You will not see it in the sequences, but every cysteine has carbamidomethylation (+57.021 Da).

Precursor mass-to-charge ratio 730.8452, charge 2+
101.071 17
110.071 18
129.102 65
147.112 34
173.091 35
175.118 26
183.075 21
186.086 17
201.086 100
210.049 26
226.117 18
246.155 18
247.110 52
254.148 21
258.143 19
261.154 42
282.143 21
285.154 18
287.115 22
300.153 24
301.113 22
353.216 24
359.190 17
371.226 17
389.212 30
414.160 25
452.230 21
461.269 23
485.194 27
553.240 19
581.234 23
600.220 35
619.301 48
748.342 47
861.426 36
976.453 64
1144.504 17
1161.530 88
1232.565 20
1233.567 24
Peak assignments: {"147.11": "y1", "389.21": "y3", "619.30": "y5", "748.34": "y6", "861.43": "y7", "976.45": "y8", "1161.53": "y10", "201.09": "b2", "300.15": "b3", "129.10": "y1-H2O", "258.14": "y2-NH3", "1144.50": "y10-NH3", "183.08": "b2-H2O", "282.14": "b3-H2O", "173.09": "a2", "186.09": "internal GQ", "285.15": "internal VGQ", "301.11": "internal GQD", "101.07": "imm(Q)"}
Peptide call: EAVGQDLETENQK (firm)
Precursor mass error: -2.2 ppm | Explained intensity: 58% | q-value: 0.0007

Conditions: The sample comes from Actinia fragacea. The sample: extract: SDT buffer protein extract, trypsin digest. The digesting enzyme was trypsin. MS/MS on Q Exactive HF, fragmentation by HCD.